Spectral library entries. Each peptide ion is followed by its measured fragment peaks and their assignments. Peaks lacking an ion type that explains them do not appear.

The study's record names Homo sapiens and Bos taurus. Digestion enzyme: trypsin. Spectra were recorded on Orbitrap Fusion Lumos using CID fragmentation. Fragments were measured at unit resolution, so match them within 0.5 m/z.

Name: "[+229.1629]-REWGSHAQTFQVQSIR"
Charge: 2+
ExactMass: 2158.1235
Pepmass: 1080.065
mz: [386.28, 515.38, 779.36, 877.51, 892.96, 978.56, 979.57, 982.52, 993.03, 1053.54, 1177.62, 1181.60, 1314.69, 1644.80, 1645.79, 1756.83, 1773.86, 1984.95]
intensity: [46, 40, 74, 48, 62, 57, 43, 52, 100, 54, 66, 45, 42, 76, 96, 60, 42, 41]
annotation: ["b1", "b2", "b11++", "y7", "b13++", "y8", "y8 iso1", "b6", "b15++", "b7", "y10", "b8", "y11", "y14", "y14 iso1", "y15-NH3 or a13", "y15", "b15"]
How sure: 99%